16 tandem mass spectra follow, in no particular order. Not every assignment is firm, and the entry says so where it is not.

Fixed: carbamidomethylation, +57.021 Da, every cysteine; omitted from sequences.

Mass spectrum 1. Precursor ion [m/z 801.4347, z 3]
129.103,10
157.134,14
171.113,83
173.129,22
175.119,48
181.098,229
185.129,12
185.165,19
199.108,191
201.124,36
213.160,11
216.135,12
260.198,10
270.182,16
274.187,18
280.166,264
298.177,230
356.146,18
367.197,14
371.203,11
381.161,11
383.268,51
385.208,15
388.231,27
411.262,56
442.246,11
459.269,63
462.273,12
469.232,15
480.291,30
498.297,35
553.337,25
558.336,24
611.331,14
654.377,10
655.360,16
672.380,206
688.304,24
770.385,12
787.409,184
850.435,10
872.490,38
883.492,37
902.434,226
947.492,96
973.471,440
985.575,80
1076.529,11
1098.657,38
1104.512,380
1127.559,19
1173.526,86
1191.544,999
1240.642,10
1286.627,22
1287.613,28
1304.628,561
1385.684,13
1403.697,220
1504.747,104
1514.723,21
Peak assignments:
y1-H2O+ 129.10
a2+ 157.13
b2+ 185.13
y2+ 260.20
b7-H2O++ 371.20
y7+ 850.44
b8+ 872.49
y8-CH4SO+ 883.49
y8+ 947.49
b9+ 985.58
y9+ 1076.53
b10+ 1098.66
y10-CH4SO+ 1127.56
y10+ 1191.54
y11-CH4SO+ 1240.64
y11-H2O+ 1286.63
y11-NH3+ 1287.61
y11+ 1304.63
Proposed peptide: ALFSKPDLLLLDEPTNM(ox)LDIK
Reliability: 0.90

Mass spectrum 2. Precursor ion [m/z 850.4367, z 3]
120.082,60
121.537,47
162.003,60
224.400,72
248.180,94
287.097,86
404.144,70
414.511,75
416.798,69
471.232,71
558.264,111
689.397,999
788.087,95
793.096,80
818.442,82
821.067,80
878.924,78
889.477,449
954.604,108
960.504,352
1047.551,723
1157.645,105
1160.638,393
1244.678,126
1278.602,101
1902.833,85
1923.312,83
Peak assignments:
immonium F 120.08
NDG internal 287.10
b5-H2O+ 558.26
y7+ 689.40
y8+ 818.44
y9+ 889.48
y10+ 960.50
y11+ 1047.55
y12+ 1160.64
Proposed peptide: ELEFGMVAINDGILSAAEPAFGGIK
Reliability: 0.90
Protein: Succinate-semialdehyde dehydrogenase, mitochondrial (LOC113497954, A0A7E5VZ48)
Protein's organism: Trichoplusia ni

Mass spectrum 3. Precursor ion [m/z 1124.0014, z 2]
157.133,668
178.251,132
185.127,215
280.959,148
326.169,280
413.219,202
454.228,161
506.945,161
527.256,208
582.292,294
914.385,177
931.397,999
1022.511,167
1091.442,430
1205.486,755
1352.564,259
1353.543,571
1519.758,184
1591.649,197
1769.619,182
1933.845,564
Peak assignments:
a2+ 157.13
b2+ 185.13
PLD internal 326.17
y3+ 413.22
PLDQ internal 454.23
y4+ 527.26
PLDQQ internal 582.29
y7-NH3+ 914.39
y7+ 931.40
y8+ 1091.44
y9+ 1205.49
y10+ 1352.56
y12-NH3+ 1591.65
y15+ 1933.85
Proposed peptide: AIEPLDQQFNCPFCNHEK
Reliability: 0.90

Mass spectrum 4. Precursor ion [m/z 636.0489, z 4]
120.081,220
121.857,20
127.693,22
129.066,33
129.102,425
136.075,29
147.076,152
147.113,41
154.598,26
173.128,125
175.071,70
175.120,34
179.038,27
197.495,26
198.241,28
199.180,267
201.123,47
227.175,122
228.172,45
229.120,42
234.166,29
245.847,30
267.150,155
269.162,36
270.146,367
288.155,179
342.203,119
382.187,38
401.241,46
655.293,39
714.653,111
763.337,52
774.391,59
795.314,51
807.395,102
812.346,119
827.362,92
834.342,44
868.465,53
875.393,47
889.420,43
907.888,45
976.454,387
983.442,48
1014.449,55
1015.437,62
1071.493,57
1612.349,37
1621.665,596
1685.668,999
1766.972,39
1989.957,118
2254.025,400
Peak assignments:
y1-H2O+ 129.10
a2+ 147.08
y1+ 147.11
b2+ 175.07
b3-H2O+ 270.15
b3+ 288.16
LLD internal 342.20
b4+ 401.24
y6+ 827.36
y13-CH4SO+ 1621.67
y13+ 1685.67
b17+ 1989.96
y18+ 2254.03
Proposed peptide: SSILLDVKPWDDETDM(ox)KEM(ox)EK
Reliability: 0.90
Protein: Elongation factor 1-beta' (LOC113507643, A0A7E5WZM8)
Protein's organism: Trichoplusia ni

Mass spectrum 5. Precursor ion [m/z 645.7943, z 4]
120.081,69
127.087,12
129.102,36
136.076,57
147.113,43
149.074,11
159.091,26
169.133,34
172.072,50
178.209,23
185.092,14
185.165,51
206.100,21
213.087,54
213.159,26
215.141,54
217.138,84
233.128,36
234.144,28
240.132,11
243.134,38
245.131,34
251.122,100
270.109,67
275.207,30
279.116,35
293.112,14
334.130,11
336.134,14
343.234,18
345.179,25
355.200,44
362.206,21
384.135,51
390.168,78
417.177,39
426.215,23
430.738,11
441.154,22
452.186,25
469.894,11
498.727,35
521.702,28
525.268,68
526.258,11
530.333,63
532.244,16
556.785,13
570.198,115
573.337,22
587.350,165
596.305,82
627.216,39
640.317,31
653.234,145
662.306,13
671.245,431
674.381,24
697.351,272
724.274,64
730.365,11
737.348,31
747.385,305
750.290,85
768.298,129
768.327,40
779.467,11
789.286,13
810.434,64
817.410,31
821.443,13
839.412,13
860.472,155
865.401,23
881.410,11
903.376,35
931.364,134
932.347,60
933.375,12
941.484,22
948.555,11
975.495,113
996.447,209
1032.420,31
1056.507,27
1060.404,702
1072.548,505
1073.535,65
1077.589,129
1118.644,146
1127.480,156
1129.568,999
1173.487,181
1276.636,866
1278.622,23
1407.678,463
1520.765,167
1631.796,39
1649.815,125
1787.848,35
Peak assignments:
immonium F 120.08
y1-H2O+ 129.10
immonium Y 136.08
y1+ 147.11
PD-CO internal 185.09
PD internal 213.09
EI-CO internal 215.14
y4++ 217.14
EI internal 243.13
IM internal 245.13
MF-CO internal 251.12
GPD internal 270.11
y2+ 275.21
MF internal 279.12
YE internal 293.11
b3+ 384.14
PYE internal 390.17
FGPD internal 417.18
y12+++ 426.22
y8++ 430.74
b4+ 441.15
y13+++ 469.89
b9-H2O++ 521.70
y5+ 530.33
b5+ 570.20
y6+ 587.35
b6-H2O+ 653.23
b6+ 671.25
y7-NH3+ 730.37
y7+ 747.39
b7-H2O+ 750.29
b7+ 768.30
y8+ 860.47
b8+ 931.36
y9+ 975.50
b9+ 1060.40
y10+ 1072.55
y11+ 1129.57
b10+ 1173.49
y12+ 1276.64
y13+ 1407.68
y14+ 1520.77
y15-H2O+ 1631.80
y15+ 1649.82
Proposed peptide: DMHGETPYEIMFGPDICGPGTKK
Reliability: 0.99

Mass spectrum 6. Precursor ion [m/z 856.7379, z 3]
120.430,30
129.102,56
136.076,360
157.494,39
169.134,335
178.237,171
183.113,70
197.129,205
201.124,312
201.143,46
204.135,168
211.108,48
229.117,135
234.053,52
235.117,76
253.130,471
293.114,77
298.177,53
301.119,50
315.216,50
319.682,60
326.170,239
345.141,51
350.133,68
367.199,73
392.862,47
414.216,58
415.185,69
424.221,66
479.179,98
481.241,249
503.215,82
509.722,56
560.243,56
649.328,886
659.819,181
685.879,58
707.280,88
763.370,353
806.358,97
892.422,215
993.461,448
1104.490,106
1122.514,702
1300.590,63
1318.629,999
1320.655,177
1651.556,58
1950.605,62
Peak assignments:
y1-H2O+ 129.10
immonium Y 136.08
PV-CO internal 169.13
PV internal 197.13
a2+ 201.12
y2+ 204.14
b2-H2O+ 211.11
b2+ 229.12
YE internal 293.11
TPV internal 298.18
PVE internal 326.17
TEN internal 345.14
YEG internal 350.13
y3+ 367.20
EGEV internal 415.19
y4+ 424.22
YEGE internal 479.18
y5+ 481.24
b4-H2O+ 503.22
b5-H2O+ 560.24
y7+ 649.33
y13++ 659.82
b6+ 707.28
y8+ 763.37
b7+ 806.36
y9+ 892.42
y10+ 993.46
y11-H2O+ 1104.49
y11+ 1122.51
y13+ 1318.63
Proposed peptide: EVYEGEVTELTPVETENPAGGYGK
Reliability: 0.99

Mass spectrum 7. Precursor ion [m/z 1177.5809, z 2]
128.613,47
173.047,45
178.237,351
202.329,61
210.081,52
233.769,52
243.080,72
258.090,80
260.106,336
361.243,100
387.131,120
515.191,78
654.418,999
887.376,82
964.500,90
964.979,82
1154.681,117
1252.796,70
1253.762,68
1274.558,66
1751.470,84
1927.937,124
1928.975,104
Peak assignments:
CP internal 258.09
b2+ 260.11
y3+ 361.24
PCE internal 387.13
PCEGA internal 515.19
y6+ 654.42
Proposed peptide: VCPAPCEGACVLGISEPPVTIK
Reliability: 0.60

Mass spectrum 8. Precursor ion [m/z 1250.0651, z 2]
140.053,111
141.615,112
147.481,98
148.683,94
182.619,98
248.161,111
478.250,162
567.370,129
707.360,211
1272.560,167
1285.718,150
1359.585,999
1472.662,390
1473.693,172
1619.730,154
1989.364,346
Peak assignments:
y2+ 248.16
y4+ 478.25
y7+ 707.36
y12+ 1272.56
y13+ 1359.59
y14+ 1472.66
y15+ 1619.73
Proposed peptide: LCDYNTLFISGTDEYGTATETK
Reliability: 0.90
Protein: Methionine--tRNA ligase, cytoplasmic (LOC113507470, A0A7E5X122)
Protein's organism: Trichoplusia ni

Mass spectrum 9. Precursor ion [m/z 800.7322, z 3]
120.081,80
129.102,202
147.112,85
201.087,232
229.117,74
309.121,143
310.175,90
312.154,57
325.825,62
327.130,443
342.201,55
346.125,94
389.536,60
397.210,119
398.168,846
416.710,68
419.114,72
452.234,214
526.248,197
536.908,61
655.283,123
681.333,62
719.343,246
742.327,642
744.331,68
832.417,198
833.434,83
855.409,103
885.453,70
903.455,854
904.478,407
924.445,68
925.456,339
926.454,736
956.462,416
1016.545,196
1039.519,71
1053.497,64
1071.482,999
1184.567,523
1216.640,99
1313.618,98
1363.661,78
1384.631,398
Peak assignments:
immonium F 120.08
y1-H2O+ 129.10
y1+ 147.11
AE internal 201.09
LD internal 229.12
y2+ 310.18
SEE internal 346.13
y3+ 397.21
b8++ 416.71
b9++ 452.23
y4+ 526.25
y5+ 655.28
y6+ 742.33
b8+ 832.42
y7+ 855.41
b9-H2O+ 885.45
b9+ 903.46
y8+ 956.46
b10+ 1016.55
y9+ 1071.48
y10+ 1184.57
b12+ 1216.64
y11+ 1313.62
y12+ 1384.63
Proposed peptide: LAKAAFDDAIAELDTLSEESYK
Reliability: 0.99

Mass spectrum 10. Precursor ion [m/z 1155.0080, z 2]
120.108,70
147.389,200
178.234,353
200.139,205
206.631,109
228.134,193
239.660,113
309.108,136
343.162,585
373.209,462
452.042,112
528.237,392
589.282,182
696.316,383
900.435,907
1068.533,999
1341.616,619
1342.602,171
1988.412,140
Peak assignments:
a2+ 200.14
b2+ 228.13
b3+ 343.16
y3+ 373.21
y5+ 589.28
y8+ 900.44
y10+ 1068.53
y13+ 1341.62
Proposed peptide: NIDYFDEAGSEPAPDVTDPEK
Reliability: 0.90

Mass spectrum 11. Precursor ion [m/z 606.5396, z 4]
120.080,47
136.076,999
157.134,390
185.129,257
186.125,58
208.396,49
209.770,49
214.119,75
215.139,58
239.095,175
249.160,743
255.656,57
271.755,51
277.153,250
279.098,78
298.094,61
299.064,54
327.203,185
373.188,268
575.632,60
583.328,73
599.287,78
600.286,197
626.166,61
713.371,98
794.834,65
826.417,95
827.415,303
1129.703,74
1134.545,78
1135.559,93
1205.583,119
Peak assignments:
immonium F 120.08
immonium Y 136.08
LA-CO internal 157.13
LA internal 185.13
a2+ 249.16
b2+ 277.15
CH internal 298.09
y5+ 583.33
y10+ 1134.55
y11+ 1205.58
Proposed peptide: YLALESMCHLATSEFSHEAVK
Reliability: 0.60

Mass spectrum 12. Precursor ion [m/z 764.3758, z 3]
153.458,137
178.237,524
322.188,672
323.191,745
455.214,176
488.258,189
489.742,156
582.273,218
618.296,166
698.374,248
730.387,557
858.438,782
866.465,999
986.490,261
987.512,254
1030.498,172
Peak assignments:
y8+ 730.39
y10+ 858.44
y12+ 986.49
Proposed peptide: SPPSPAGGAAGGAAGGAAGAGAGGAAEAVR
Reliability: 0.60

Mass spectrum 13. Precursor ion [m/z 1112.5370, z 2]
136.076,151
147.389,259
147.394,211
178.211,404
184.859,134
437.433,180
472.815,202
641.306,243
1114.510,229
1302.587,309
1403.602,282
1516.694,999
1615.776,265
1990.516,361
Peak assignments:
immonium Y 136.08
y5+ 641.31
y10+ 1114.51
y12+ 1302.59
y13+ 1403.60
y14+ 1516.69
y15+ 1615.78
Proposed peptide: QFGYLVLTTSGGIMDHEEAR
Reliability: 0.90
Protein: 40S ribosomal protein S15Aa (LOC118267106, A0A2H1VY86)
Protein's organism: Spodoptera frugiperda

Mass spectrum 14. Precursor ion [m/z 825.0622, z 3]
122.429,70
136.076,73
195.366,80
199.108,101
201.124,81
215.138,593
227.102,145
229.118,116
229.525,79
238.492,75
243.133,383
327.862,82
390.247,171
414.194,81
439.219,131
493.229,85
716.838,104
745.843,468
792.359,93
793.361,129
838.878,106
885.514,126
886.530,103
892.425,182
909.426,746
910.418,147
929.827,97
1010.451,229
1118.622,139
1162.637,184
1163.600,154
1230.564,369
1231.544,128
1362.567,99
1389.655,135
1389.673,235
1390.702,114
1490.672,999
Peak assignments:
immonium Y 136.08
TP internal 199.11
DL-CO internal 201.12
a2+ 215.14
DL internal 229.12
b2+ 243.13
y3+ 390.25
b4-H2O+ 439.22
y12++ 745.84
y7+ 909.43
y10+ 1230.56
y12+ 1490.67
Proposed peptide: ELVDLDLGGAPYGYTPFCDSRK
Reliability: 0.60

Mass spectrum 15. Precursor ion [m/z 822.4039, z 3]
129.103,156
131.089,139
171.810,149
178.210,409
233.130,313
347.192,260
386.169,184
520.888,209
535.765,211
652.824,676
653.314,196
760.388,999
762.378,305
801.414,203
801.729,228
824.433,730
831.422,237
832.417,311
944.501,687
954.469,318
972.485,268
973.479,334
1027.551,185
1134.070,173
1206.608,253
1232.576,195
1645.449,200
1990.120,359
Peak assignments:
y1-H2O+ 129.10
y3+ 347.19
AAQD internal 386.17
y7+ 760.39
y8+ 831.42
y9+ 944.50
b9-H2O+ 954.47
b9+ 972.49
b11+ 1232.58
Proposed peptide: VKADRDEASPYAAM(ox)LAAQDVAEK
Reliability: 0.90

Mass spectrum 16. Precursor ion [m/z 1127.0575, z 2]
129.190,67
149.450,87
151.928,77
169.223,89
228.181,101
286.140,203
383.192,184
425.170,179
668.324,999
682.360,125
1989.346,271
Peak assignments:
b3+ 286.14
PAVD internal 383.19
DPPD internal 425.17
y6+ 668.32
PAVDWI internal 682.36
Proposed peptide: GLDIPAVDWIVQYDPPDDPK
Reliability: 0.60

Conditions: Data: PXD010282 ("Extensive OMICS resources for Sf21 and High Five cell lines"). The study covers Spodoptera frugiperda and Trichoplusia ni. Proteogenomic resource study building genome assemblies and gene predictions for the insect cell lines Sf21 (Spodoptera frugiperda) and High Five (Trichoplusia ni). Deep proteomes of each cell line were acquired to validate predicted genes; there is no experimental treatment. Digestion of the proteins employed trypsin. The software merged each recognised isotope cluster into one peak at charge 1.